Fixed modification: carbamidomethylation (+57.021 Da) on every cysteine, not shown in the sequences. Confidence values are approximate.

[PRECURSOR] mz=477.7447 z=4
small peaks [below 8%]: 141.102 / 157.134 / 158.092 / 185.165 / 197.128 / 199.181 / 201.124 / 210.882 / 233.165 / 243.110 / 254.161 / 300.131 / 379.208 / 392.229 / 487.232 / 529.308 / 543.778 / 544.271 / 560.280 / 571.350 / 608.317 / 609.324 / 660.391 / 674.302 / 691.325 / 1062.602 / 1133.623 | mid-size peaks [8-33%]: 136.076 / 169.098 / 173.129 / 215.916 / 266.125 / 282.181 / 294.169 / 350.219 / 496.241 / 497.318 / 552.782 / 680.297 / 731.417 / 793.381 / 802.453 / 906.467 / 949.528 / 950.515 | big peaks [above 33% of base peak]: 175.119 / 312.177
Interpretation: LFNQGMILGTSYRDHR (confidence 90%)
Error: +1.3 ppm | Intensity explained: 44% | Backbone bonds with an ion: 6 of 15 | Protein: Leucine--tRNA ligase (leuS, Q8DS85) | Location: 564-579 | Measured neutral mass: 1906.950 Da | Order not fixed by the main ion series: L1-G5, G9-D14
Ions assigned: 175.119: y1; 312.177: y2; 496.241: y8++; 552.782: y9++; 609.324: y10++; 560.280: b5; 691.325: b6; 158.092: y1-NH3; 294.169: y2-H2O; 487.232: y8-H2O++; 543.778: y9-H2O++; 544.271: y9-NH3++; 674.302: b6-NH3; 233.165: a2; 243.110: internal NQ; 300.131: internal NQG; 136.076: immonium Y

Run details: Sample source (organism): Streptococcus mutans serotype C. Proteolysis was carried out with trypsin. The instrument in this experiment was Q Exactive HF.